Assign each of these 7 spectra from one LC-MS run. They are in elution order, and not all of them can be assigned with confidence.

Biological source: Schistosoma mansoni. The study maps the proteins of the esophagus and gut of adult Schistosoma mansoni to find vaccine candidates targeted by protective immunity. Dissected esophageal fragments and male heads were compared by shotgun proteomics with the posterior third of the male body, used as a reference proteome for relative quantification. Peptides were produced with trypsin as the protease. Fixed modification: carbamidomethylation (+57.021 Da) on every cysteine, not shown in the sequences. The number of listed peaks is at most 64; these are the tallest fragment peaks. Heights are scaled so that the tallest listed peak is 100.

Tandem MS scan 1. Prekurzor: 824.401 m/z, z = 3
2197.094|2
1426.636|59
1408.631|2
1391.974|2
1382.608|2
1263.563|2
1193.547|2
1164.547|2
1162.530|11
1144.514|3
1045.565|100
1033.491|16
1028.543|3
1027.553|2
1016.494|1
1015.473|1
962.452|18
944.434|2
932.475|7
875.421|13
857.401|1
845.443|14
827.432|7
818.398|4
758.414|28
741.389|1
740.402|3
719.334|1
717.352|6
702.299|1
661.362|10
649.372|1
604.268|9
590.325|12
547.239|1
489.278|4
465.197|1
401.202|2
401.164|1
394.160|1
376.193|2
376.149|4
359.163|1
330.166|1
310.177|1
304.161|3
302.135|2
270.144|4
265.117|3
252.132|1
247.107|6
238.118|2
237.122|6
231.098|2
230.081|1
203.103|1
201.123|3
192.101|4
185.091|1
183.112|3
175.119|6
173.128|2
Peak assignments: none made
Plausible peptides: none found

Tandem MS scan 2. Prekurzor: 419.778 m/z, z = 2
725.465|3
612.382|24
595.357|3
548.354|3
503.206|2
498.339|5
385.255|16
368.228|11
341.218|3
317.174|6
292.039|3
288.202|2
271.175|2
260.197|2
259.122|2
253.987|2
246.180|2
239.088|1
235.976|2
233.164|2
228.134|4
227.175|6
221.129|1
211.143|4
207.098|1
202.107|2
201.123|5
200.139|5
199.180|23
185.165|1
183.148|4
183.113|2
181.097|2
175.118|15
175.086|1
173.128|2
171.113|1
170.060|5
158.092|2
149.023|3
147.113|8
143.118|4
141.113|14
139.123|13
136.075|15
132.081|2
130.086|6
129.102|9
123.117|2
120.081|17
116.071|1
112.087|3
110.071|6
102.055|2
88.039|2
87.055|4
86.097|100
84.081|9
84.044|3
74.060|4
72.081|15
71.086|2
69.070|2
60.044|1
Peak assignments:
y1 +R	175.118
y2 +I	288.202
y3 +P	385.255
y4 +I	498.339
y5 +N	612.382
y6 +L	725.465
b2 +LL	227.175
b3 +N	341.218
y1-NH3	158.092
y2-NH3	271.175
y3-NH3	368.228
y5-NH3	595.357
a2	199.180
internal-IP-CO	183.148
internal-LN-CO	200.139
internal-IP	211.143
internal-LN	228.134
imm L/I	86.097
imm N	87.055
imm R-NH3	112.087
Plausible peptides:
1. LLNIPIR, probability 0.95

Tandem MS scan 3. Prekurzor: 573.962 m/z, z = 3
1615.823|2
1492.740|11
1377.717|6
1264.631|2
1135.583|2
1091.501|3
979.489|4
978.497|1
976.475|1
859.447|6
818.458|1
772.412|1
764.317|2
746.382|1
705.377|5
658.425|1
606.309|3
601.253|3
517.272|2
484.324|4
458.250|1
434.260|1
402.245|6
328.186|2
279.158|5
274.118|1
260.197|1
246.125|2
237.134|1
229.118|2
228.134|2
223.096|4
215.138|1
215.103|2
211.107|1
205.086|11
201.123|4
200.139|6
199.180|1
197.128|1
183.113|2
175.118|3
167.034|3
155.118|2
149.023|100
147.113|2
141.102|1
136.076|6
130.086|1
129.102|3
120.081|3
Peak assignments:
y1 +K	147.113
y2 +I	260.197
y4 +SS	434.260
y12	1264.631
y14 +DI	1492.740
b2 +QV	228.134
y1-H2O	129.102
y1-NH3	130.086
y10-NH3	1091.501
b2-NH3	211.107
a2	200.139
Plausible peptides:
1. QVDIVGQWGSTDSSIK, probability 0.75
2. something unlisted, probability 0.25
Likely interfering peptide: HVGFCYVSCQPVIR, charge 3, m/z 574.61; its peaks: y1 175.118, b2 237.134, y4 484.324, b5 601.253, b6 764.317, y6 772.412, y7 859.447

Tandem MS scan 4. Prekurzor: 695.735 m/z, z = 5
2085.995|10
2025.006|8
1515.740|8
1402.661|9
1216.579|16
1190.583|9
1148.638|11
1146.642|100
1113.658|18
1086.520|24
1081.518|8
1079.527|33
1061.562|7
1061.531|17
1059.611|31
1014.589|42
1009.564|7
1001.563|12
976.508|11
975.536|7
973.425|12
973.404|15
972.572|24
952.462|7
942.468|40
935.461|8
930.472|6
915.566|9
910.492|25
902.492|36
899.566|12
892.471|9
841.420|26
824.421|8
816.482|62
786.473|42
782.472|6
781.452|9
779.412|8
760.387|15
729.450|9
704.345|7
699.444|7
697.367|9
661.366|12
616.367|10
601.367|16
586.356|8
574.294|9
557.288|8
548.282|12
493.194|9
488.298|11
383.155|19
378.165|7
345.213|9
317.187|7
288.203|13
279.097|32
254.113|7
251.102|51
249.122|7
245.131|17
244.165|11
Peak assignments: none made
Plausible peptides: no confident match

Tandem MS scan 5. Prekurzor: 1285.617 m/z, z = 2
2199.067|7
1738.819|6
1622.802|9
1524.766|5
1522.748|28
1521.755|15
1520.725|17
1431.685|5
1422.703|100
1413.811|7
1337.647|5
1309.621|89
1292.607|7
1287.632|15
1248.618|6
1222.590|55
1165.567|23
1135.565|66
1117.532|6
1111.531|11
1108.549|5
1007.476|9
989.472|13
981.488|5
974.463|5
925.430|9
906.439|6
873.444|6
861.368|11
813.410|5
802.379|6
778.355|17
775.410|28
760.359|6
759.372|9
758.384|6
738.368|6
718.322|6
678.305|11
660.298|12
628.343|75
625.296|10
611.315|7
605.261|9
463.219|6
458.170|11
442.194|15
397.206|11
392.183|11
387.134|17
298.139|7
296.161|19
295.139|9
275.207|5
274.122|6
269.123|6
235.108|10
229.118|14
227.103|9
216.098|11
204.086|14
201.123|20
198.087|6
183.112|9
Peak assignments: none made
Plausible peptides: none found

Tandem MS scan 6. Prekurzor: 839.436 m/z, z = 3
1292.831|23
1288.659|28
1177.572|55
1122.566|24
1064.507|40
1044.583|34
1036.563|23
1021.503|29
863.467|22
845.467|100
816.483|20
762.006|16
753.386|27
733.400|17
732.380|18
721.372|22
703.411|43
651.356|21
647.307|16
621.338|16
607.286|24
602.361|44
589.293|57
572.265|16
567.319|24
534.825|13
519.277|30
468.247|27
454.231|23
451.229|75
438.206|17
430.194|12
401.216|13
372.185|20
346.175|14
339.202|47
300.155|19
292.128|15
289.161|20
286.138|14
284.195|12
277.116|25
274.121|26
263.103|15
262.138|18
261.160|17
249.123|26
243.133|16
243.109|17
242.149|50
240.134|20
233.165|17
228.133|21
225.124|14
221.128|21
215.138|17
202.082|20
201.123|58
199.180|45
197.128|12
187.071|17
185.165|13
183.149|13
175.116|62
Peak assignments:
y1 +R	175.116
y2 +N	289.161
y5 +SLL	602.361
y6 +T	703.411
y7 +L	816.483
y9 +NN	1044.583
b2 +IQ	242.149
y13-NH3^2	721.372
b2-NH3	225.124
Plausible peptides:
1. IQYPGIADSIDADINNLTSLLNR, probability 0.90

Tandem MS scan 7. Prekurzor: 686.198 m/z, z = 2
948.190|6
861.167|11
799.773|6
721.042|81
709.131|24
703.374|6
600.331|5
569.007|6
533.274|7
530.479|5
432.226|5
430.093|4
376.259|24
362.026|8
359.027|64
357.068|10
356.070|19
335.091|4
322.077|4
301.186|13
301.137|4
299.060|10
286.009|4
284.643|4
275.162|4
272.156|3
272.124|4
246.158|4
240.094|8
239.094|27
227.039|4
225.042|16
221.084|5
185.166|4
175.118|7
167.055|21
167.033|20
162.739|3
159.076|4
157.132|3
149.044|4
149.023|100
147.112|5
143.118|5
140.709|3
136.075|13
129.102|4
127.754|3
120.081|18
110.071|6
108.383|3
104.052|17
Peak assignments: none made
Plausible peptides: unassigned